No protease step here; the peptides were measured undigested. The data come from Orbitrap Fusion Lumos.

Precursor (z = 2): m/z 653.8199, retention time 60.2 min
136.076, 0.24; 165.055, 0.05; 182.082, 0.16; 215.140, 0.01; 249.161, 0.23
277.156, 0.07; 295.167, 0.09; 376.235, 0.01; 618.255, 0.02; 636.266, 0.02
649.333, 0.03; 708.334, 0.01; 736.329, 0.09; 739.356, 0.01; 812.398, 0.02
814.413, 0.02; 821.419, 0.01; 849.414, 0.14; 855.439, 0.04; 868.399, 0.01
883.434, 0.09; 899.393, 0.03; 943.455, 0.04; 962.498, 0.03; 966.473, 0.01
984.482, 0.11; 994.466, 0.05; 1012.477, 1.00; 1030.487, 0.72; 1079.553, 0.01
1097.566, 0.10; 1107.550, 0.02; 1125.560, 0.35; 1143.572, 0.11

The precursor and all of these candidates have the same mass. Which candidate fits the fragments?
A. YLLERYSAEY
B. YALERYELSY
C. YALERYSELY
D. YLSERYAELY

D
Matched b and y ions: 5 for A, 3 for B, 6 for C and 12 for D.

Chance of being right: 99%
Annotation: 136.08 = imm Y, 182.08 = y1, 249.16 = a2, 277.16 = b2, 295.17 = y2, 649.33 = b5, 812.40 = b6, 814.41 = y6, 855.44 = a7, 883.43 = b7, 943.46 = y7, 984.48 = a8, 994.47 = b8-H2O, 1012.48 = b8, 1030.49 = y8, 1097.57 = a9, 1107.55 = b9-H2O, 1125.56 = b9, 1143.57 = y9